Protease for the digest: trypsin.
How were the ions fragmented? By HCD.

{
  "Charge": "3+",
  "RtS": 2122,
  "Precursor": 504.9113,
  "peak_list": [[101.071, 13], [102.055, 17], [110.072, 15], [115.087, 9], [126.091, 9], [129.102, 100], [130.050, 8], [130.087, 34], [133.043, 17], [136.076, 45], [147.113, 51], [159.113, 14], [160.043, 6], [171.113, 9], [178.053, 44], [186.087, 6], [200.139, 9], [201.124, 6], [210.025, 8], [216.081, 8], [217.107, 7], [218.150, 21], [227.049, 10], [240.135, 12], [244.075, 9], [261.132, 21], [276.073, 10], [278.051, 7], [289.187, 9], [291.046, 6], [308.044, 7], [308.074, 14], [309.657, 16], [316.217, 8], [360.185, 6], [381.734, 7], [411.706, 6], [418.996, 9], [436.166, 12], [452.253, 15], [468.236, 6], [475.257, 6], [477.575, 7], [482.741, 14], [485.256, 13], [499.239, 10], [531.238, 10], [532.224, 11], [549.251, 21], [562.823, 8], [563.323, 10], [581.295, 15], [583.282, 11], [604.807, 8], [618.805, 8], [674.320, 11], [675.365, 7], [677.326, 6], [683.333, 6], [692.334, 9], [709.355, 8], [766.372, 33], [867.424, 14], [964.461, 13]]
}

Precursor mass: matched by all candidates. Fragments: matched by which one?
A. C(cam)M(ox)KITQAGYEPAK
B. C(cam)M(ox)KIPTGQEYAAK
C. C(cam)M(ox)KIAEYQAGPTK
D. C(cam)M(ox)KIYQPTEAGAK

The peptide is C(cam)M(ox)KIPTGQEYAAK (B). Matched fragment ions of the b and y series: 7 for A, 14 for B, 6 for C and 8 for D.

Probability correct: 99%
Assigned peaks: y1 147.11, y2 218.15, y3 289.19, y4 452.25, y5 581.30, y6 709.36, y7 766.37, y8 867.42, y9 964.46, y9^2+ 482.74, b2 308.07, b3 436.17, b4 549.25, b9^2+ 531.24, y1-H2O 129.10, y1-NH3 130.09, y2-H2O 200.14, y2-NH3 201.12, y6-NH3 692.33, b2-CH4SO 244.08, b4-CH4SO 485.26, b4-NH3 532.22, a1 133.04, p-NH3^3+ 499.24, int. GQ 186.09, immonium Q 101.07, immonium E 102.06, immonium Y 136.08